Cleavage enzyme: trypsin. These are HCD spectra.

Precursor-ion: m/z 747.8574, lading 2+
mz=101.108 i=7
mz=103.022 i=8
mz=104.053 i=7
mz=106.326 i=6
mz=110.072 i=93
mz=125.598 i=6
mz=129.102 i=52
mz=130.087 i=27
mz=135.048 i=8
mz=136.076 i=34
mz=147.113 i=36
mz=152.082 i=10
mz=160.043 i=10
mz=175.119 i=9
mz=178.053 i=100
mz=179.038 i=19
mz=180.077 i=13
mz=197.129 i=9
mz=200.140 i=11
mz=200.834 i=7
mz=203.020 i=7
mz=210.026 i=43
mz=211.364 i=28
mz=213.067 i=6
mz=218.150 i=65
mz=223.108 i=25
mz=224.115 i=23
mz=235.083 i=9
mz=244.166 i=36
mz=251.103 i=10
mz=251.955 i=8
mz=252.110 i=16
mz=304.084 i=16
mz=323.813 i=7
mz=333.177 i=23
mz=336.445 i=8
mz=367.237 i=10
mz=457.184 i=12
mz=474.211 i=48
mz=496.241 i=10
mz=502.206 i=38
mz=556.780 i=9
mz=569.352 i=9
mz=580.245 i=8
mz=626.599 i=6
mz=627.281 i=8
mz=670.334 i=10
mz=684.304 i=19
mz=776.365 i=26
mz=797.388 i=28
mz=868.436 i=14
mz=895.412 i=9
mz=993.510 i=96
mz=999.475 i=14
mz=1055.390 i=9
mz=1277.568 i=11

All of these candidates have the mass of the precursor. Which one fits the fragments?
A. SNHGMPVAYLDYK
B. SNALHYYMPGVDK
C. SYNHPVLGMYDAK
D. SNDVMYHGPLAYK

Selected: C, SYNHPVLGMYDAK. Matches among the b and y ions: 1 for A, 1 for B, 13 for C and 1 for D.

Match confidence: high, 99%
Peak assignments:
| m/z | ion |
|---|---|
| 993.51 | y_9 |
| 110.07 | Imm-H |
| 218.15 | y_2 |
| 129.10 | y_1-H2O |
| 474.21 | a_4 |
| 502.21 | b_4 |
| 147.11 | y_1 |
| 136.08 | Imm-Y |
| 797.39 | y_7 |
| 130.09 | y_1-NH3 |
| 223.11 | a_2 |
| 333.18 | y_3 |
| 224.12 | internal NH-CO |
| 684.30 | y_6 |
| 252.11 | internal NH |
| 999.48 | b_9 |
| 868.44 | b_8 |
| 200.14 | y_2-H2O |
| 1277.57 | b_11 |
| 496.24 | y_4 |
| 251.10 | b_2 |
| 367.24 | internal PVLG |
| 556.78 | y_10-H2O++ |
| 197.13 | internal PV |
| 627.28 | y_5 |
| 101.11 | Imm-K |
| 104.05 | Imm-M |